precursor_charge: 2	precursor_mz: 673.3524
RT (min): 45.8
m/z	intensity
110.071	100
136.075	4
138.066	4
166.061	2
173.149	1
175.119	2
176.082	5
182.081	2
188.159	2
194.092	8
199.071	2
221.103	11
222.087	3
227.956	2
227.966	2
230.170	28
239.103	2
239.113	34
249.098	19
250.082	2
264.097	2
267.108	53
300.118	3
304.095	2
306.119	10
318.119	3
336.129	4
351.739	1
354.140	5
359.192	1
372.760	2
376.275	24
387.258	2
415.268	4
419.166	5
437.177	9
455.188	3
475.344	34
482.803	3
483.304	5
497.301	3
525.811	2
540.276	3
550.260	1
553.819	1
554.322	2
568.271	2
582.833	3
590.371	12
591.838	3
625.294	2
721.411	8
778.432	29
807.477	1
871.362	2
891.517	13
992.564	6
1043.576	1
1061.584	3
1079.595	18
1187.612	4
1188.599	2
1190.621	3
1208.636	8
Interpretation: HESTLGMDVK(+229.16) (0.99)
Precursor error: -0.6 ppm
Share of listed intensity explained: 79%
Bonds covered: 9 of 9
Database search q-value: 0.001
Precursor neutral mass: 1344.690 Da
Interpreted peaks:
110.07 Imm-H
230.17 intact tag
239.11 a2
249.10 b2-H2O
267.11 b2
304.10 GMD internal
336.13 b3-H2O
354.14 b3
359.19 STLG internal
376.28 y1
437.18 b4-H2O
455.19 b4
475.34 y2
540.28 a5
550.26 b5-H2O
568.27 b5
590.37 y3
625.29 b6
721.41 y4
778.43 y5
871.36 b8
891.52 y6
992.56 y7
1061.58 y8-H2O
1079.60 y8
1190.62 y9-H2O
1208.64 y9

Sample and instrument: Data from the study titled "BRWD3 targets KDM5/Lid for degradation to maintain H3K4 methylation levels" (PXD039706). The origin of the sample is Drosophila melanogaster. Protease used: trypsin. Instrument: Orbitrap Fusion, HCD.